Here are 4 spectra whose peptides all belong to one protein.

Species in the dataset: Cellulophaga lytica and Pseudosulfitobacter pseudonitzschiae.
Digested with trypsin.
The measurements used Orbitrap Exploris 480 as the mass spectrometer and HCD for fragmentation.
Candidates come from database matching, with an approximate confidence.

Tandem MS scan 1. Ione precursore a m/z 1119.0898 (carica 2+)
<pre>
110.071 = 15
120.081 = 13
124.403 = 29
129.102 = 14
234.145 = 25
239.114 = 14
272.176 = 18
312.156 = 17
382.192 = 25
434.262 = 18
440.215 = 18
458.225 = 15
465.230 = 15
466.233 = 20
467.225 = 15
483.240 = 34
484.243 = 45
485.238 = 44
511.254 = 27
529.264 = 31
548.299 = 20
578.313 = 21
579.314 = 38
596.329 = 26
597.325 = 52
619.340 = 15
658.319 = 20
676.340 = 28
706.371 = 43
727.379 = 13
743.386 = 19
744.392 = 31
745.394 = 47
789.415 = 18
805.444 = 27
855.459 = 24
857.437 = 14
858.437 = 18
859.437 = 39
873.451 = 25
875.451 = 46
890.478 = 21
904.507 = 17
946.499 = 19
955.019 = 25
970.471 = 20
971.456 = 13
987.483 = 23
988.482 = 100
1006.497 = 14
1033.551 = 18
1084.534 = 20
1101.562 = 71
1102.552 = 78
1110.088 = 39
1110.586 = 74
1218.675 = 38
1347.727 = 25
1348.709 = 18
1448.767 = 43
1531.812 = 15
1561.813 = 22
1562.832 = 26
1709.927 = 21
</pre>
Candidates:
- ESIQAFLTEGKEVVSANSISK	confident, 99%
Marked peaks:
- F immonium, 120.081
- y1-H2O, 129.102
- y2, 234.145
- b3-H2O, 312.156
- y4, 434.262
- b4-H2O, 440.215
- b4, 458.225
- b5-H2O, 511.254
- b5, 529.264
- y5, 548.299
- y6, 619.340
- b6-H2O, 658.319
- b6, 676.340
- y7, 706.371
- b7, 789.415
- y8, 805.444
- b8-NH3, 873.451
- b8, 890.478
- y9, 904.507
- y10, 1033.551
- prec-H2O^2, 1110.088
- prec-NH3^2, 1110.586
- y12, 1218.675
- y13, 1347.727
- y14, 1448.767
- b14, 1531.812
- y15, 1561.813

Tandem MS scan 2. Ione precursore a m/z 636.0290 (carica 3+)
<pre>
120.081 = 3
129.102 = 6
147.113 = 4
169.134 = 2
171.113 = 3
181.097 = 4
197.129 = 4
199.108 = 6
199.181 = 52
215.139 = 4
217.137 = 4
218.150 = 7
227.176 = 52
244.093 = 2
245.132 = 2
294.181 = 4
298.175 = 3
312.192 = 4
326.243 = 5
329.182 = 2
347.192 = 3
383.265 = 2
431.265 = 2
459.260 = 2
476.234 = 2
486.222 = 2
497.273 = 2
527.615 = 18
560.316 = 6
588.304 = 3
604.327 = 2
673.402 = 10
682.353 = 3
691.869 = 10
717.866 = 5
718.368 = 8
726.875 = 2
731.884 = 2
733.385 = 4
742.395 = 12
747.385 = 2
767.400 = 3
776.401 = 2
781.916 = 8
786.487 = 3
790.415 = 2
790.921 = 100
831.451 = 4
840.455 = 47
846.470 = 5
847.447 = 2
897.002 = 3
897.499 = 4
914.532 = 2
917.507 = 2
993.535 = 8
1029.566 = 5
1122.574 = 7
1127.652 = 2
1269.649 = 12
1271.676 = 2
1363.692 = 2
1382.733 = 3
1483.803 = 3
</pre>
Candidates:
- LIVPTIFEFKNKEEAK	confident, 99%
Marked peaks:
- F immonium, 120.081
- y1-H2O, 129.102
- y1, 147.113
- internal-VP-CO, 169.134
- internal-PT-CO, 171.113
- internal-PT-H2O, 181.097
- internal-VP, 197.129
- internal-PT, 199.108
- a2, 199.181
- internal-TI, 215.139
- y2, 218.150
- b2, 227.176
- internal-PTI-H2O, 294.181
- internal-VPT, 298.175
- internal-PTI, 312.192
- b3, 326.243
- y3-H2O, 329.182
- y3, 347.192
- internal-PTIF, 459.260
- y4, 476.234
- y8^2, 497.273
- y13^3, 527.615
- internal-PTIFE, 588.304
- y5, 604.327
- y11^2, 691.869
- y6, 718.368
- y12-H2O^2, 733.385
- y12^2, 742.395
- y13-H2O^2, 781.916
- y13^2, 790.921
- y14-H2O^2, 831.451
- y14^2, 840.455
- y7, 846.470
- y15^2, 897.002
- y15^2 iso1, 897.499
- y8, 993.535
- y9, 1122.574
- y10, 1269.649
- y11, 1382.733

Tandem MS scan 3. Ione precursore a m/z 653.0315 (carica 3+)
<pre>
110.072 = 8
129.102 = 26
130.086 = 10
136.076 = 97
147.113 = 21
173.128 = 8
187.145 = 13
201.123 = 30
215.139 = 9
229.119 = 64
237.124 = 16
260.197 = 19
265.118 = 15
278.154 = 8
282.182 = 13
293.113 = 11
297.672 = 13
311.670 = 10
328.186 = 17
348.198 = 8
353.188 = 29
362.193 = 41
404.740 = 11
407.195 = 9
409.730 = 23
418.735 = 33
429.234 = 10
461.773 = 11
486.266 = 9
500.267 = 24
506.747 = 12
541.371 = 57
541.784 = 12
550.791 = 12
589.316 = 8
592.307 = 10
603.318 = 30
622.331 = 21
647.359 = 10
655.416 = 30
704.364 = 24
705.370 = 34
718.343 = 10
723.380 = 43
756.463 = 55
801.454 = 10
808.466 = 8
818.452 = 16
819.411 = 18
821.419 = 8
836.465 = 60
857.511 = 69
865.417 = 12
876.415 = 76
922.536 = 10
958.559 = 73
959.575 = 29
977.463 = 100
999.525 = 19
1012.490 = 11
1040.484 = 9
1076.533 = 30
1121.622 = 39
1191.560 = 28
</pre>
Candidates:
- KEHNITIYTTTNPAILK	confident, 99%
Marked peaks:
- H immonium, 110.072
- y1-H2O, 129.102
- y1-NH3, 130.086
- Y immonium, 136.076
- y1, 147.113
- y3^2, 187.145
- internal-IT, 215.139
- internal-YT-CO, 237.124
- y2, 260.197
- internal-YT, 265.118
- internal-PAI, 282.182
- b5^2, 311.670
- b6-H2O^2, 353.188
- b6^2, 362.193
- b7-H2O^2, 409.730
- b7^2, 418.735
- b8^2, 500.267
- y5, 541.371
- b9-H2O^2, 541.784
- b9^2, 550.791
- b10-H2O^2, 592.307
- b5, 622.331
- prec-NH3^3, 647.359
- y6, 655.416
- b6-H2O, 705.370
- b6, 723.380
- y7, 756.463
- a7, 808.466
- b7-H2O, 818.452
- b7, 836.465
- y8, 857.511
- y9, 958.559
- b8, 999.525
- y10, 1121.622

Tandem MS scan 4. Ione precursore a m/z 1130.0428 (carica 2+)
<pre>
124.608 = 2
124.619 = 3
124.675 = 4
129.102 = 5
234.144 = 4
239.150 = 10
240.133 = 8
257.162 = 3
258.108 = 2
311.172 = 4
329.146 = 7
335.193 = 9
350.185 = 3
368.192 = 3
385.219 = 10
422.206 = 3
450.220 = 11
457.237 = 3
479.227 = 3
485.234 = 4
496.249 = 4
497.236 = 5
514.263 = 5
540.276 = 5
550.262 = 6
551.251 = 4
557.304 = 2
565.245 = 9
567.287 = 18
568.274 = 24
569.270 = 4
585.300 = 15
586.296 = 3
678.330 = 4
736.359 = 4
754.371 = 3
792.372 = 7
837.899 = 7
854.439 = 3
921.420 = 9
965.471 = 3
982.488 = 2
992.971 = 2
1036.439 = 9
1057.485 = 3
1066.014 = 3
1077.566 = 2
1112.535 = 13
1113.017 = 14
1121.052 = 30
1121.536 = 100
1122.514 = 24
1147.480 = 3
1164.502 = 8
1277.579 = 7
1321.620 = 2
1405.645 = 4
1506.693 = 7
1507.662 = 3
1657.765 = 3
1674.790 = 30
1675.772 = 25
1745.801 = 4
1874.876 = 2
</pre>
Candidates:
- QKQEAPATQLQDENLDDTSK	confident, 99%
Marked peaks:
- y1-H2O, 129.102
- y2, 234.144
- b2-H2O, 239.150
- b2-NH3, 240.133
- b2, 257.162
- internal-QE, 258.108
- internal-QEA, 329.146
- y3, 335.193
- b3-NH3, 368.192
- b3, 385.219
- y4, 450.220
- internal-KQEA, 457.237
- internal-QLQD, 485.234
- b4-H2O, 496.249
- b4-NH3, 497.236
- b4, 514.263
- a5, 557.304
- y5, 565.245
- b5-H2O, 567.287
- b5-NH3, 568.274
- b5, 585.300
- y6, 678.330
- b7-NH3, 736.359
- y7, 792.372
- y15^2, 837.899
- b8, 854.439
- y8, 921.420
- b9-NH3, 965.471
- b9, 982.488
- y18-H2O^2, 992.971
- y9, 1036.439
- y19-NH3^2, 1057.485
- y19^2, 1066.014
- b10-H2O, 1077.566
- prec-H2O^2, 1121.052
- prec-NH3^2, 1121.536
- y10-NH3, 1147.480
- y10, 1164.502
- y11, 1277.579
- b12-NH3, 1321.620
- y12, 1405.645
- y13, 1506.693
- y15-NH3, 1657.765
- y15, 1674.790
- y16, 1745.801
- y17, 1874.876

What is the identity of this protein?
Nitrogen-fixing NifU domain-containing protein (Celly_1898, F0RCM4, Cellulophaga lytica).

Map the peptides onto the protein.
KEHNITIYTTTNPAILK (2-18), LIVPTIFEFKNKEEAK (127-142), ESIQAFLTEGKEVVSANSISK (185-205), QKQEAPATQLQDENLDDTSK (206-225).

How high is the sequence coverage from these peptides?
Of the 300 residues in the protein, the peptides cover 74, or 25%.